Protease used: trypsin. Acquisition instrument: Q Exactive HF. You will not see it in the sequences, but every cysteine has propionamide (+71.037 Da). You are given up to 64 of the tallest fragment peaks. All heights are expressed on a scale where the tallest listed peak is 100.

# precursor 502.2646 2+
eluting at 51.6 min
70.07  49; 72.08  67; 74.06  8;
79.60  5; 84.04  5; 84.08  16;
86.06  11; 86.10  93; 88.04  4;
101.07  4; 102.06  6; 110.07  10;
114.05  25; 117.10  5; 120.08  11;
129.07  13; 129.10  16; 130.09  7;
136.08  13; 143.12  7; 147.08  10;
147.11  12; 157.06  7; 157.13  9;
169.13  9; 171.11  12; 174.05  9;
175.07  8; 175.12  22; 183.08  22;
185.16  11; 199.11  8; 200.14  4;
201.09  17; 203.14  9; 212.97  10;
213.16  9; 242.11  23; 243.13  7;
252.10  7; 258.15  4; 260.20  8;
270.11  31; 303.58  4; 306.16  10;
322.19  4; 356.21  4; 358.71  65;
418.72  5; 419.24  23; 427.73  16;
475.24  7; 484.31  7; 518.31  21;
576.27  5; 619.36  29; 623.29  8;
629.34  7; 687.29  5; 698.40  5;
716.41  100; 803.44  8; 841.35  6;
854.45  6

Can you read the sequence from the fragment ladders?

With a charge of 2+, the precursor at m/z 502.2646 amounts to 1002.515 Da as a neutral molecule.

y series | from C-terminus | start H2O + H+ (19.018):
y1 175.12: +156.10 = R
y2 306.16: +131.04 = M
y3 419.24: +113.08 = L/I
y4 518.31: +99.07 = V
y5 619.36: +101.05 = T
y6 716.41: +97.05 = P
y7 803.44: +87.03 = S
Between the last y ion and the whole peptide (MH+): 200.08 = a gap that may be A + E (this step gives no order)

b ions in order from the N-terminus, measured from a proton (1.007):
b1 114.05: +113.04 = A with the terminal +42.01
b2 201.09: +87.04 = S

Match = (ac)-ASSPTVLMR, mass (calc.) = 1002.517 Da. Caveat: nothing in these steps tells L from I.

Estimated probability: 99%
Matched peaks: imm P (70.07) | imm V (72.08) | imm T (74.06) | a1 (86.06) | imm L/I (86.10) | b1 (114.05) | internal SS-CO (147.08) | internal SS-H2O (157.06) | internal PT-CO (171.11) | internal SS (175.07) | y1 (175.12) | b2-H2O (183.08) | internal VL-CO (185.16) | internal PT (199.11) | b2 (201.09) | internal VL (213.16) | b3-H2O (270.11) | y2 (306.16) | y6++ (358.71) | y3 (419.24) | y4 (518.31) | y5 (619.36) | y6-H2O (698.40) | y6 (716.41) | y7 (803.44)